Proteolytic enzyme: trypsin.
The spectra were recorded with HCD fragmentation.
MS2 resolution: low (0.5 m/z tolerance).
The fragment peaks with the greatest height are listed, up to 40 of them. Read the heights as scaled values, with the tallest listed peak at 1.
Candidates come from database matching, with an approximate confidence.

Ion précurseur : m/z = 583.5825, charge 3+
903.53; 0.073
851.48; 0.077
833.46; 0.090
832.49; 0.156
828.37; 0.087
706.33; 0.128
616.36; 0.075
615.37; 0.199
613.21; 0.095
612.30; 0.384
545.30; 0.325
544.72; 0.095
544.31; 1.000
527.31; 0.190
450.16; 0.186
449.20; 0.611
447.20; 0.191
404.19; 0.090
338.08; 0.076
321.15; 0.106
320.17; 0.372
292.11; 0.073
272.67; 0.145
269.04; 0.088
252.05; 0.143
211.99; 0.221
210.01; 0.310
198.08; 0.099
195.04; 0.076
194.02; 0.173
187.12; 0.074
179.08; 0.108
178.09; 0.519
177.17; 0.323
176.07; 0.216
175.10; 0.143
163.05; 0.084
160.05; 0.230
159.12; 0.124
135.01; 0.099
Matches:
1. (cam)-FDEYFSAGC(cam)APGSQR 75%
Peaks accounted for:
| m/z | ion |
|---|---|
| 544.31 | y5 |
| 449.20 | b3 |
| 612.30 | b4 |
| 320.17 | b2 |
| 177.17 | a1 |
| 615.37 | y6 |
| 447.20 | y4 |
| 527.31 | y5-NH3 |
| 450.16 | b3 isotope |
| 832.49 | y8 |
| 272.67 | y5++ |
| 175.10 | y1 |
| 706.33 | y13-H2O++ |
| 613.21 | b4 isotope |
| 833.46 | y8 isotope |
| 828.37 | b6-H2O |
| 616.36 | y6 isotope |
| 903.53 | y9 |
| 292.11 | a2 |